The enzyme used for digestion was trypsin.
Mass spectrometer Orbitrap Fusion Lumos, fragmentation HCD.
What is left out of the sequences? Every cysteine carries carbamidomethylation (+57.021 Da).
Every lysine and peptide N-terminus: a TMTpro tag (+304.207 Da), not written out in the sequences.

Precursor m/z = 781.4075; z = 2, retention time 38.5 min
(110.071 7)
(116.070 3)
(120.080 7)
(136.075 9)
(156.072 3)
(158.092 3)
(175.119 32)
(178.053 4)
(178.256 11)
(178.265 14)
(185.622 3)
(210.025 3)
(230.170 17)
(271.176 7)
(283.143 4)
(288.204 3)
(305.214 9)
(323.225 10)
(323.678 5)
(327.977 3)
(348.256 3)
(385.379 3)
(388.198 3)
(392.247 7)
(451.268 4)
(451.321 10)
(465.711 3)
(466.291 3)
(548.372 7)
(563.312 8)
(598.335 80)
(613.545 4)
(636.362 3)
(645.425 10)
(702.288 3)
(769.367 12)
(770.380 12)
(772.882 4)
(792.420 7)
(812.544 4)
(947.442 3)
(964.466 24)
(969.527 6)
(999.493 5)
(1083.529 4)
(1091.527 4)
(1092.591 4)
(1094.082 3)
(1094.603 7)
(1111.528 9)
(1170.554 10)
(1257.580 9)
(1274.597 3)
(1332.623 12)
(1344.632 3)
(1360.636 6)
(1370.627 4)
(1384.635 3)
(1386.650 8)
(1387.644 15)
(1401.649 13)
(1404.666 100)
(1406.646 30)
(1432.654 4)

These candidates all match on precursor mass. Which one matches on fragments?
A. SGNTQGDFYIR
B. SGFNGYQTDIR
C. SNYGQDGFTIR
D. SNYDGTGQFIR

A fits best. Matches (b and y ions) = 13 for A, 5 for B, 5 for C and 5 for D.

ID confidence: highly likely
Annotation: 120.080: immonium F, 136.075: immonium Y, 158.092: y1-NH3, 175.119: y1, 271.176: y2-NH3, 288.204: y2, 305.214: cleaved tag, 392.247: b1, 451.268: y3, 563.312: b3, 598.335: y4, 770.380: y6, 772.882: precursor-NH3^2, 792.420: b5, 947.442: b7-NH3, 964.466: b7, 999.493: y8, 1111.528: b8, 1170.554: y10, 1257.580: b9-NH3, 1274.597: b9